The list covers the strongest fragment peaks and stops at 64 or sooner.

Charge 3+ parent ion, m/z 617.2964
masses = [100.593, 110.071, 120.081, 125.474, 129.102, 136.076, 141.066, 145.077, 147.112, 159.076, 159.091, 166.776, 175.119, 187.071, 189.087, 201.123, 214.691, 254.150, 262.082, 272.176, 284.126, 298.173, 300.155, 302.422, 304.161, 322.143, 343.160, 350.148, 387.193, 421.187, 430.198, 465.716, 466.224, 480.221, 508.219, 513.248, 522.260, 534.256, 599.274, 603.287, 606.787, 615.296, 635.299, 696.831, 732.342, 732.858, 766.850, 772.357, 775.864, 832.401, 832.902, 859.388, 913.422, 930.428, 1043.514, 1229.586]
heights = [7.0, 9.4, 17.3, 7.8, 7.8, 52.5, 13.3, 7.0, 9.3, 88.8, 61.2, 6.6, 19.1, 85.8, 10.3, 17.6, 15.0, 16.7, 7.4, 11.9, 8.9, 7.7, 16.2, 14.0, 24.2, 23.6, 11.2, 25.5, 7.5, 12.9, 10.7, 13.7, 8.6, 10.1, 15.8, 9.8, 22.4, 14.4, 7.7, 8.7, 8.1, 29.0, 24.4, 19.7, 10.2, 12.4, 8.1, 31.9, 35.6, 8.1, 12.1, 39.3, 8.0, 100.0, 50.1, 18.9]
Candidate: DALSAYWIASHTTEER
Confidence: almost certain, 99%
Other contenders: none
Mods: none; Precursor error: +1.7 ppm; Bonds covered: 13 of 15; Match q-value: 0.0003; Precursor neutral mass: 1848.867 Da; Specificity: one end was not made by the enzyme; Order not fixed by the main ion series: D1-A2, T13-E14
Identified fragments: 110.071 -> imm H, 136.076 -> imm Y, 159.076 -> a2, 159.091 -> imm W, 175.119 -> y1, 187.071 -> b2, 201.123 -> int. LS, 300.155 -> b3, 304.161 -> y2, 350.148 -> int. YW, 421.187 -> y7-H2O(2+), 430.198 -> y7(2+), 465.716 -> y8(2+), 508.219 -> int. SAYW, 513.248 -> y9-H2O(2+), 522.260 -> y9(2+), 534.256 -> y4, 606.787 -> y10-NH3(2+), 615.296 -> y10(2+), 635.299 -> y5, 696.831 -> y11(2+), 732.342 -> y12(2+), 766.850 -> y13-H2O(2+), 772.357 -> y6, 775.864 -> y13(2+), 832.401 -> y14(2+), 832.902 -> y14(2+) iso1, 859.388 -> y7, 930.428 -> y8, 1043.514 -> y9, 1229.586 -> y10

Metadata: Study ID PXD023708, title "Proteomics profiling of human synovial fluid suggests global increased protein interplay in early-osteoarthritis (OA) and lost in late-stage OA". Source organism: Homo sapiens. Recorded for this sample: material: synovial fluid; clinical group: knee osteoarthritis. Cleaved with trypsin. The spectra come from Q Exactive HF-X, and fragmentation was by HCD.